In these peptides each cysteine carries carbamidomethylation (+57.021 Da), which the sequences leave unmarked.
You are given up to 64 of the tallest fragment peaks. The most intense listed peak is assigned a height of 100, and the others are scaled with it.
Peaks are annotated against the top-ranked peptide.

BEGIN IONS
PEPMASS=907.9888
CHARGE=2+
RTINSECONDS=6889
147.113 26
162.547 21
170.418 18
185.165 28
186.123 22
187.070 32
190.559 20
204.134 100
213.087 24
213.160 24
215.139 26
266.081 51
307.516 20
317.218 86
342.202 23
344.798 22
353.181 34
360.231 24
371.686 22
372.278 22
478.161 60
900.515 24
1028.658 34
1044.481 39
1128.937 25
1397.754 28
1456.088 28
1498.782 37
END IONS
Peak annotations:
ion	m/z
y1 +K	147.113
y2 +G	204.134
y3 +I	317.218
b2 +GE	187.070
b9	1044.481
y2-H2O	186.123
y12-NH3	1397.754
internal LEV	342.202
Suggested sequence: GELTQEEKELLEVIGK, probability 90%
Modifications: none | Calculated monoisotopic mass: 1813.9673 Da | Error: -2.3 ppm | Matched intensity: 39% | Bonds covered: 5 of 15 | Organism: Homo sapiens

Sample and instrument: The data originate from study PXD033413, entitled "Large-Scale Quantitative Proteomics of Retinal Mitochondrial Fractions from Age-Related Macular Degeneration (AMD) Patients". The sample was obtained from Homo sapiens. The sample: material: retinal pigment epithelium, organelle-enriched fraction; clinical group: early AMD (Minnesota Grading System stage 2). Peptides were generated by digestion with trypsin. For these measurements the instrument was Orbitrap Fusion Lumos.